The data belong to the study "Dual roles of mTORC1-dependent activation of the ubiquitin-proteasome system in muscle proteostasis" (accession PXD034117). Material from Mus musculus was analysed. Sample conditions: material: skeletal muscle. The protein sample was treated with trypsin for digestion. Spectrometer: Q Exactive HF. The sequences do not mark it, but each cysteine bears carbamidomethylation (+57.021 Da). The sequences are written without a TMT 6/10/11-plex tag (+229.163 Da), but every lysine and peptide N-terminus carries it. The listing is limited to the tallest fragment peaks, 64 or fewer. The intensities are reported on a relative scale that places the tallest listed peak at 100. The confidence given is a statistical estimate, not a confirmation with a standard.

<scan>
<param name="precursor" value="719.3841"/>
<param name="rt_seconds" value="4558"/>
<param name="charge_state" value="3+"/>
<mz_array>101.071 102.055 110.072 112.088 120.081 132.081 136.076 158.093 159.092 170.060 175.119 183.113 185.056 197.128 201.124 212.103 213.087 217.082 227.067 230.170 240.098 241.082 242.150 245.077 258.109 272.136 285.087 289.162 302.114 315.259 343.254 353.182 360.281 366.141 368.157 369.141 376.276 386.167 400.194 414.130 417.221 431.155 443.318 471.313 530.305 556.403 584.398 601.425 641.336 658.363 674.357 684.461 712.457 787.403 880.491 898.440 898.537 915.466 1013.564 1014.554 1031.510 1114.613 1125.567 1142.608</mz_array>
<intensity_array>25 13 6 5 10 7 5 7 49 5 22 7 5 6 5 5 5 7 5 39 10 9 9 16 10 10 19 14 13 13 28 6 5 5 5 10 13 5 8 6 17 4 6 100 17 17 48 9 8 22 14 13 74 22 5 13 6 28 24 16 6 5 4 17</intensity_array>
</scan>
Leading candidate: IQIQWDEVQEQLQNR
Confidence in the match: high
Monoisotopic mass: 2155.1225 Da; Backbone bonds with an ion: 14 of 14; Organism: Mus musculus
Identified fragments: 101.071 -> immonium Q, 102.055 -> immonium E, 112.088 -> immonium R-NH3, 158.093 -> y1-NH3, 159.092 -> immonium W, 175.119 -> y1, 217.082 -> int. DE-CO, 227.067 -> int. DE-H2O, 230.170 -> cleaved tag, 240.098 -> int. QE-H2O, 242.150 -> int. QI, 245.077 -> int. DE, 258.109 -> int. QE, 272.136 -> y2-NH3, 289.162 -> y2, 302.114 -> int. WD, 315.259 -> a1, 343.254 -> b1, 368.157 -> int. QEQ-H2O, 386.167 -> int. QEQ, 400.194 -> y3-NH3, 417.221 -> y3, 431.155 -> int. WDE, 443.318 -> a2, 471.313 -> b2, 530.305 -> y4, 556.403 -> a3, 584.398 -> b3, 641.336 -> y5-NH3, 658.363 -> y5, 684.461 -> a4, 712.457 -> b4, 787.403 -> y6, 898.440 -> y7-NH3, 898.537 -> b5, 915.466 -> y7, 1013.564 -> b6, 1114.613 -> a7, 1142.608 -> b7